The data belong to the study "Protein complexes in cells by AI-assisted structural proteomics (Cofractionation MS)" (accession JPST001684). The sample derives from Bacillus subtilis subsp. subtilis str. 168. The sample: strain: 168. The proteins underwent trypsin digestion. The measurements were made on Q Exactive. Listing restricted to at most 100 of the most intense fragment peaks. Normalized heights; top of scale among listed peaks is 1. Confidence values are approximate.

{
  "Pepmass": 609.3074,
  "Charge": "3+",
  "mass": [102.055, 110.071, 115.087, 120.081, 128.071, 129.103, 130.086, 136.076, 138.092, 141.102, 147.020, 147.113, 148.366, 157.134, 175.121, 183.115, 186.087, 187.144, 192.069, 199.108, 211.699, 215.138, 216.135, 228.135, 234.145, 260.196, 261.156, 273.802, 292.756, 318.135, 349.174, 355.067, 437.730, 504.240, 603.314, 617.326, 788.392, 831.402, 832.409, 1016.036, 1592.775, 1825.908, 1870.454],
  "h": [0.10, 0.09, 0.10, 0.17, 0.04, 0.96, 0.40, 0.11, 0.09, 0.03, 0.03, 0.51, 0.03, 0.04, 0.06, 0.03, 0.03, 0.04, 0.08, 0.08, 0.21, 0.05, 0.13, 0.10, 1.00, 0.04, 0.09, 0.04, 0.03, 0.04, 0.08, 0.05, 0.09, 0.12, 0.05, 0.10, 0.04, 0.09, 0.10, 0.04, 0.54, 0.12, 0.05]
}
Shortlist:
1. REGFIRDVEFVEDSK | probable, 90%
PTMs: none; Chemical formula: C80H124N22O27; Mass error: -0.1 ppm; Intensity explained: 67%; Bonds covered: 4 of 14; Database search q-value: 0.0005; Protein: Small ribosomal subunit protein uS8 (rpsH, P12879); Observed mass: 1824.900 Da; Residues whose order the peaks leave open: R1-D7, V8-E12
Peaks accounted for: y2 (234.145), y1-H2O (129.103), b13 (1592.775), y1 (147.113), y1-NH3 (130.086), imm(F) (120.081), y2-H2O (216.135), parent (1825.908), imm(E) (102.055), b14-H2O++ (831.402), b7++ (437.730), y3 (349.174)